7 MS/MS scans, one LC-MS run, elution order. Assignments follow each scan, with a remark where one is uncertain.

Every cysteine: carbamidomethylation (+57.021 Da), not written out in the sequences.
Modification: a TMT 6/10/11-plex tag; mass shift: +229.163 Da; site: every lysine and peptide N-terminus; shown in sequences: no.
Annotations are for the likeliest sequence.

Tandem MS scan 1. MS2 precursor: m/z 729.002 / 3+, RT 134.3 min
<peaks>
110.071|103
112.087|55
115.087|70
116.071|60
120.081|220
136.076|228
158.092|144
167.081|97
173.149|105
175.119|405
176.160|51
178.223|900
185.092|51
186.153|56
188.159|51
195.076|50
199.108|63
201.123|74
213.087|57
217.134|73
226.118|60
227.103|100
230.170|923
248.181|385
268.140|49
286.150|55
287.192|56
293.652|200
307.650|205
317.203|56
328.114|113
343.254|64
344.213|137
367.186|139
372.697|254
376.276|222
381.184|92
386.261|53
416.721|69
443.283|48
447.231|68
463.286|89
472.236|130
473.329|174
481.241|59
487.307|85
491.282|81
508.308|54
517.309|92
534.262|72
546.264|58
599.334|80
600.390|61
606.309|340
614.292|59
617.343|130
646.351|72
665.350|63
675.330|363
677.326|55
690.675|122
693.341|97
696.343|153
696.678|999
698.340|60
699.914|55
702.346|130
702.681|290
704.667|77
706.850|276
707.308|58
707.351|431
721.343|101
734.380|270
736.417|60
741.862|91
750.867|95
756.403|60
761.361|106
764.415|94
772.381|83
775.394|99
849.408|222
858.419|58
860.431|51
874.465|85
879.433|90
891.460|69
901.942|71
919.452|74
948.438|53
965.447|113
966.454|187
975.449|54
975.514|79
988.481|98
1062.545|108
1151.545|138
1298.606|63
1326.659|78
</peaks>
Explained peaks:
175.119: y1 +R
447.231: y4 +GSQ
534.262: y5 +S
734.380: y7 +SL
849.408: y8 +D
706.850: y12++
287.192: b1 +G
344.213: b2 +G
491.282: b3 +F
606.309: b4 +D
158.092: y1-NH3
286.150: y2-NH3
988.481: y9-NH3
1151.545: y10-NH3
1298.606: y11-NH3
698.340: y12-NH3++
675.330: b5-H3PO4
772.381: b6-H3PO4
919.452: b7-H3PO4
677.326: b10-H3PO4++
463.286: a3
696.343: prec-H3PO4+++
112.087: Imm-R-NH3
120.081: Imm-F
136.076: Imm-Y
230.170: intact tag
707.351: y12++ M+1
Proposed peptide: GGFDS[+79.9663]PFYRDSLSGSQR
Conf.: 99%
Could also be: none close
Modified residues: phosphorylation on S5

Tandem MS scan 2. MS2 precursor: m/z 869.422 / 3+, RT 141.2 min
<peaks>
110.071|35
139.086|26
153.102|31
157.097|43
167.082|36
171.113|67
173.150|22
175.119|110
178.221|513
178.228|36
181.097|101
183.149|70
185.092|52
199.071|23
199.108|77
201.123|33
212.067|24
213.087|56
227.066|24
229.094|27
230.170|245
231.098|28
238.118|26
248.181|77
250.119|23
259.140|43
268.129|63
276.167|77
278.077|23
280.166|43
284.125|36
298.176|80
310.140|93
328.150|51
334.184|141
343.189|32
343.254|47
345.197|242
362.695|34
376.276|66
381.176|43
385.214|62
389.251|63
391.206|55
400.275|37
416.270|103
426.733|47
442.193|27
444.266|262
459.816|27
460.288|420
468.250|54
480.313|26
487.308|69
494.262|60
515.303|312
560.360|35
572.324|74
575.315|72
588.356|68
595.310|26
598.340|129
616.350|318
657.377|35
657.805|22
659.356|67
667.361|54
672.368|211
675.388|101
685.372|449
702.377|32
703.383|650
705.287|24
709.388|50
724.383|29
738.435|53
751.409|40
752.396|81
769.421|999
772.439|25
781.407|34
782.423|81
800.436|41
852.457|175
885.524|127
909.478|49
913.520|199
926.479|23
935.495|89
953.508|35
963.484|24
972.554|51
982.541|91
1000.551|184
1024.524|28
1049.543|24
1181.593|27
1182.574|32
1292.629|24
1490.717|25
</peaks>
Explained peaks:
175.119: y1 +R
276.167: y2 +T
389.251: y3 +L
460.288: y4 +A
575.315: y5 +D
672.368: y6 +P
769.421: y7 +P
385.214: y7++
345.197: b1 +D
444.266: b2 +V
515.303: b3 +A
616.350: b4 +T
703.383: b5 +S
800.436: b6 +P
913.520: b7 +I
1000.551: b8 +S
259.140: y2-NH3
751.409: y7-H2O
752.396: y7-NH3
852.457: y8-H3PO4
426.733: y8-H3PO4++
953.508: y9-H3PO4
1181.593: y11-H3PO4
598.340: b4-H2O
685.372: b5-H2O
782.423: b6-H2O
982.541: b8-H2O
416.270: a2
487.308: a3
588.356: a4
675.388: a5
772.439: a6
885.524: a7
972.554: a8
157.097: int(SP-CO)
167.082: int(SP-H2O)
171.113: int(VA)
181.097: int(PT-H2O)
185.092: int(SP)
199.108: int(PT)
201.123: int(IS)
213.087: int(PD)
229.094: int(NN)
231.098: int(TE)
280.166: int(SPI-H2O)
284.125: int(PDA)
298.176: int(SPI)
310.140: int(PPD)
328.150: int(PTE)
381.176: int(PPDA)
442.193: int(PTEN)
494.262: int(PPDAL)
595.310: int(PPDALT)
230.170: intact tag
Proposed peptide: DVATSPISPTENNTT[+79.9663]PPDALTR
Conf.: 98%
Could also be: none close
Modified residues: phosphorylation on T15

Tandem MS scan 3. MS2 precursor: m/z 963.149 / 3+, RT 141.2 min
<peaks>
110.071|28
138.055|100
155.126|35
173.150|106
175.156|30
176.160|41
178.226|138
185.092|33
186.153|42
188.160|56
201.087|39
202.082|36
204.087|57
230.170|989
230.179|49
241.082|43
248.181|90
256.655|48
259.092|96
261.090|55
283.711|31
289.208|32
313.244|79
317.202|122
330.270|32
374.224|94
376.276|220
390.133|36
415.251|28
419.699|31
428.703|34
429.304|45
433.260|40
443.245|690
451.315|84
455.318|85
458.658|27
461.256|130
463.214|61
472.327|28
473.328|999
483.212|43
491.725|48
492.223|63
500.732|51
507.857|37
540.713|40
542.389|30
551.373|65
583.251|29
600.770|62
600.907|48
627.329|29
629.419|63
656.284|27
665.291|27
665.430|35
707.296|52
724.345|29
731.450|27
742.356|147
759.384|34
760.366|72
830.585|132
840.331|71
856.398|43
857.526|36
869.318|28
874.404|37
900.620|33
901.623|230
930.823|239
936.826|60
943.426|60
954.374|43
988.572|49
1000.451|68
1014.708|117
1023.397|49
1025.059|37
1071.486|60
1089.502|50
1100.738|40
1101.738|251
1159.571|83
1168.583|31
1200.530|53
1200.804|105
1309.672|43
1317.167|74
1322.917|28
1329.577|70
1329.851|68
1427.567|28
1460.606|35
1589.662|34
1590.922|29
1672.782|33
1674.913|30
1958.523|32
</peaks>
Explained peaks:
376.276: y1 +K
473.328: y2 +P
830.585: y3 +K
901.623: y4 +A
451.315: y4++
1014.708: y5 +L
507.857: y5++
1101.738: y6 +S
551.373: y6++
1200.804: y7 +V
600.907: y7++
1329.851: y8 +E
665.430: y8++
317.202: b1 +S
374.224: b2 +G
840.331: b6
954.374: b7 +N
455.318: y2-H2O
443.245: b3-H3PO4
627.329: b5-H3PO4
707.296: b5-H2O
742.356: b6-H3PO4
856.398: b7-H3PO4
943.426: b8-H3PO4
1023.397: b8-H2O
1000.451: b9-H3PO4
1071.486: b10-H3PO4
1200.530: b11-H3PO4
1329.577: b12-H3PO4
1460.606: b13-H3PO4
1589.662: b14-H3PO4
289.208: a1
185.092: int(PS)
201.087: int(AE)
202.082: int(NS)
241.082: int(EE-H2O)
259.092: int(EE)
261.090: int(EM)
390.133: int(EEM)
429.304: int(AK)
542.389: int(LAK)
629.419: int(SLAK)
230.170: intact tag
Proposed peptide: SGS[+79.9663]PSDNSGAEEMEVSLAKPK
Conf.: 50%
Could also be: SGSPS[+79.9663]DNSGAEEMEVSLAKPK, 45%
Positional isomers that this scan does not fully resolve.

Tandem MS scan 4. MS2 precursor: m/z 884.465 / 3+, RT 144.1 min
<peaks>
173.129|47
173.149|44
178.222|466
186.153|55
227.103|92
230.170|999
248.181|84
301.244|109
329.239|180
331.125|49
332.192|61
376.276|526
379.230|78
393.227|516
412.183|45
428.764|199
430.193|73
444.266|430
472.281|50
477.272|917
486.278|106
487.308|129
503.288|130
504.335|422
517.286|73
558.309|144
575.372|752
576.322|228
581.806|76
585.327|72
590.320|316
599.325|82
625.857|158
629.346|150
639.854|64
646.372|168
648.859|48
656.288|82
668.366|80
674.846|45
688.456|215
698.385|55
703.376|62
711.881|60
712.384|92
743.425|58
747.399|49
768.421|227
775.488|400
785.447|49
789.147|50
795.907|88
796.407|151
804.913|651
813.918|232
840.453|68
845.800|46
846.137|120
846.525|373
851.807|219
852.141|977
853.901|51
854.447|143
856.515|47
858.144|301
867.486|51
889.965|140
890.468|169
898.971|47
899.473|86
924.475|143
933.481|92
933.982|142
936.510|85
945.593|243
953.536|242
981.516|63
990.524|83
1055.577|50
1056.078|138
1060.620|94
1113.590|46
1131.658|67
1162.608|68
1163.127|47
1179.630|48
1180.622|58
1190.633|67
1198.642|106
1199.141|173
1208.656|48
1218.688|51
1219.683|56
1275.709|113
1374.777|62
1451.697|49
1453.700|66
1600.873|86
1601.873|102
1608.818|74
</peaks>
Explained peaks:
376.276: y1 +K
504.335: y2 +Q
575.372: y3 +A
688.456: y4 +I
775.488: y5 +S
846.525: y6 +A
945.593: y7 +V
1060.620: y8 +D
1131.658: y9 +A
1218.688: y10 +S
1275.709: y11 +G
1374.777: y12 +V
1600.873: y14 +PE
933.982: y16++ +VS[+79.9663]
329.239: b1 +V
444.266: b2 +D
558.309: b3 +N
629.346: b4 +A
785.447: b5 +R
393.227: b5++
853.901: b14++
487.308: y2-NH3
1055.577: y19-H3PO4++
768.421: b5-NH3
867.486: b6-NH3
953.536: b7-H3PO4
477.272: b7-H3PO4++
1179.630: b9-H3PO4
590.320: b9-H3PO4++
639.854: b10-H3PO4++
668.366: b11-H3PO4++
711.881: b12-H3PO4++
747.399: b13-H3PO4++
1608.818: b14-H3PO4
804.913: b14-H3PO4++
854.447: b15-H3PO4++
889.965: b16-H3PO4++
933.481: b17-H3PO4++
301.244: a1
851.807: prec-H3PO4+++
227.103: int(PE)
331.125: int(GSAD)
230.170: intact tag
712.384: b12-H3PO4++ M+1
890.468: b16-H3PO4++ M+1
1219.683: y10 M+1
1601.873: y14 M+1
Proposed peptide: VDNARVS[+79.9663]PEVGSADVASIAQK
Conf.: 99%
Could also be: none close
Modified residues: phosphorylation on S7

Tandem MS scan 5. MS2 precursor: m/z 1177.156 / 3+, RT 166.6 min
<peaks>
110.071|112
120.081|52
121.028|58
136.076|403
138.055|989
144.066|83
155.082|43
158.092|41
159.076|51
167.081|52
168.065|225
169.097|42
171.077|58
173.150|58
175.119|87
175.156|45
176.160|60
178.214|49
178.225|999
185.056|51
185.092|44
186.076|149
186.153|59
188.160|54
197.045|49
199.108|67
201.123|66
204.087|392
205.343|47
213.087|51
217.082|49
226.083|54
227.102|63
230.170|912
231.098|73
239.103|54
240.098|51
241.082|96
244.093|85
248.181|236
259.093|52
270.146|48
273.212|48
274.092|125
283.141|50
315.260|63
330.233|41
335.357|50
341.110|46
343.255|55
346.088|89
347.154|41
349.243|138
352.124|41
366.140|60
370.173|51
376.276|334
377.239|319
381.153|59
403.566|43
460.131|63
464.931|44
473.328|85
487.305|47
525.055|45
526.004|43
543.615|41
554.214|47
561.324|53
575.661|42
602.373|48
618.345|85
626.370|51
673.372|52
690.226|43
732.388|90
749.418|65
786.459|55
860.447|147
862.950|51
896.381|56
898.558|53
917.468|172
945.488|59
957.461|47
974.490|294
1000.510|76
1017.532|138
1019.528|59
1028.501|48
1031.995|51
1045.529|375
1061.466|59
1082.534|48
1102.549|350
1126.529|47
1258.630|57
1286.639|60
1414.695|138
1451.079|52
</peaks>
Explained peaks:
239.103: y2 +YG
377.239: b1 +F
561.324: b3 +PS
618.345: b4 +G
732.388: b5 +N
860.447: b6 +Q
917.468: b7 +G
974.490: b8 +G
1045.529: b9 +A
1102.549: b10 +G
1286.639: b12 +PS
1414.695: b13 +Q
957.461: b8-NH3
1028.501: b9-NH3
349.243: a1
1017.532: a9
1258.630: a12
283.141: int(GAGP)
346.088: int(DDD)
370.173: int(GPSQ)
460.131: int(DNDD)
120.081: Imm-F
136.076: Imm-Y
230.170: intact tag
Proposed peptide: FPSGNQGGAGPSQGSGGGTGGS[+79.9663]VYTEDNDDDLYG
Conf.: 30%
Could also be: FPSGNQGGAGPSQGS[+79.9663]GGGTGGSVYTEDNDDDLYG, 20%; FPSGNQGGAGPSQGSGGGT[+79.9663]GGSVYTEDNDDDLYG, 15%; FPSGNQGGAGPSQGSGGGTGGSVYT[+79.9663]EDNDDDLYG, 15%
Positional isomers that this scan does not fully resolve.

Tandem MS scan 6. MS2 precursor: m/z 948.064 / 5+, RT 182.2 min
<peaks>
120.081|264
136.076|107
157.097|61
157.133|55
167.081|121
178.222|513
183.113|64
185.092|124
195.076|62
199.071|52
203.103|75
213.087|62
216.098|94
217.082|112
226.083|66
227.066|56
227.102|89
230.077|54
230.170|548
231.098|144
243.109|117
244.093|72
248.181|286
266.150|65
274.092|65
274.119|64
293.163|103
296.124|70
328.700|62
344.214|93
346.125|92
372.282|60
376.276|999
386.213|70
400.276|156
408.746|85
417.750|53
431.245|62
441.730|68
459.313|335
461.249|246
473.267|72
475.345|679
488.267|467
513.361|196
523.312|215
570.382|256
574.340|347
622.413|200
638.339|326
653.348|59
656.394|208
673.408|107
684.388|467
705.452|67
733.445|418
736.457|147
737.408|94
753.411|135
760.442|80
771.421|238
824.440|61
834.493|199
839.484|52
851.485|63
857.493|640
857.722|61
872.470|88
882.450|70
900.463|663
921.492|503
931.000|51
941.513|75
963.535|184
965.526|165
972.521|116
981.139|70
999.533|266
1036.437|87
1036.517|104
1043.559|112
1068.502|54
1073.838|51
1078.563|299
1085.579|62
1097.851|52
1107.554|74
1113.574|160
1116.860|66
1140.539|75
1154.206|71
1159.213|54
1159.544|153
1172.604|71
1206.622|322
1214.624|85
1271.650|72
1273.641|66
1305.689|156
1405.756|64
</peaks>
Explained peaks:
376.276: y1 +K
523.312: y2 +M[+15.9949]
638.339: y3 +D
737.408: y4 +V
824.440: y5 +S
921.492: y6 +P
461.249: y6++
1036.517: y7 +D
1107.554: y8 +A
344.214: b1 +N
431.245: b2 +S
488.267: b3 +G
684.388: b5 +PV
771.421: b6 +S
900.463: b7 +E
999.533: b8 +V
1113.574: b9 +N
1214.624: b10 +T
1271.650: b11 +G
459.313: y2-CH4SO
574.340: y3-CH4SO
673.408: y4-CH4SO
760.442: y5-CH4SO
857.493: y6-CH4SO
972.521: y7-CH4SO
1043.559: y8-CH4SO
1172.604: y9-CH4SO
1273.641: y10-CH4SO
753.411: b6-H2O
882.450: b7-H2O
1085.579: b17-H3PO4++
656.394: a5
872.470: a7
941.513: int(PEVKEE)
120.081: Imm-F
230.170: intact tag
Proposed peptide: NSGPVSEVNTGFS[+79.9663]PEVKEELNGSFLNQTEADPSVDM[+15.9949]K
Conf.: 80%
Could also be: NSGPVSEVNTGFSPEVKEELNGSFLNQT[+79.9663]EADPSVDM[+15.9949]K, 10%; NSGPVSEVNTGFSPEVKEELNGS[+79.9663]FLNQTEADPSVDM[+15.9949]K, 5%
Positional isomers that this scan does not fully resolve.

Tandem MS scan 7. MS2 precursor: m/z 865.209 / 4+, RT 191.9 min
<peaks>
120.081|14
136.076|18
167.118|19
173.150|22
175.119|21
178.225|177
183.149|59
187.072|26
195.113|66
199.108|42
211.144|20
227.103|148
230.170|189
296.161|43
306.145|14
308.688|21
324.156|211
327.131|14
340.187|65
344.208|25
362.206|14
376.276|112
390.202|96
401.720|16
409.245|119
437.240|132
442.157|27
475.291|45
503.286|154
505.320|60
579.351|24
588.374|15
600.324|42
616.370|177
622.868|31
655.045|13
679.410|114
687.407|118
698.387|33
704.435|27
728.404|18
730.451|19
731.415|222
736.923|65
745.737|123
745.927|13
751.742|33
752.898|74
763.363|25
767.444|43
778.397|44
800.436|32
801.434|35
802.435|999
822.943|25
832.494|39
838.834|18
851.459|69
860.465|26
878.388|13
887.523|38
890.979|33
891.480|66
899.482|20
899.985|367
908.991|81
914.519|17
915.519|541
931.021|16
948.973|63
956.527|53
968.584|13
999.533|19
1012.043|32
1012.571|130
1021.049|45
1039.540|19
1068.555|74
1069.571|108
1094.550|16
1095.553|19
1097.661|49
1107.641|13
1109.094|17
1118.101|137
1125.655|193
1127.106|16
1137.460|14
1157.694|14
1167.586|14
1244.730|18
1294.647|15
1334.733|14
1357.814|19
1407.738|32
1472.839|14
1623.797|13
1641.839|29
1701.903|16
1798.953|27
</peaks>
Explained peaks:
376.276: y1 +K
505.320: y2 +E
731.415: y4 +PE
728.404: y8++
948.973: y13++
778.397: y17+++
390.202: b1 +C
503.286: b2 +L
616.370: b3 +L
687.407: b4 +A
802.435: b5 +D
915.519: b6 +L
1012.571: b7 +P
1125.655: b8 +L
800.436: y5-H3PO4
1157.694: y6-H3PO4
579.351: y6-H3PO4++
1244.730: y7-H3PO4
622.868: y7-H3PO4++
1357.814: y8-H3PO4
679.410: y8-H3PO4++
1472.839: y9-H3PO4
736.923: y9-H3PO4++
822.943: y11-H3PO4++
1701.903: y12-H3PO4
851.459: y12-H3PO4++
1798.953: y13-H3PO4
899.985: y13-H3PO4++
956.527: y14-H3PO4++
1021.049: y15-H3PO4++
1069.571: y16-H3PO4++
1118.101: y17-H3PO4++
1107.641: b8-H2O
362.206: a1
475.291: a2
588.374: a3
887.523: a6
1097.661: a8
167.118: int(PP-CO)
183.149: int(LP-CO)
187.072: int(AD)
195.113: int(PP)
199.108: int(PE-CO)
211.144: int(LP)
227.103: int(PE)
306.145: int(PPE-H2O)
324.156: int(PPE)
327.131: int(PGGD)
340.187: int(PEL)
437.240: int(LPPE)
442.157: int(PGGDD)
230.170: intact tag
Proposed peptide: CLLADLPLPPELPGGDDLSKS[+79.9663]PEEK
Conf.: 98%
Could also be: none close
Modified residues: phosphorylation on S21

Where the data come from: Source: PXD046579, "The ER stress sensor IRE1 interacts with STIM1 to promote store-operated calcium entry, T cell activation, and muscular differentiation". Biological source: Mus musculus. The sample: strain: mouse embryonic fibroblasts; material: cells; medium: 25 mM glucose medium; extract: Fe-NTA phosphopeptide enrichment; mixed genotypes: IRE1 knockout and IRE1 knockout with IRE1-HA re-expression. The peptides come from proteins digested with trypsin. The measurements used Orbitrap Fusion Lumos as the mass spectrometer and HCD for fragmentation.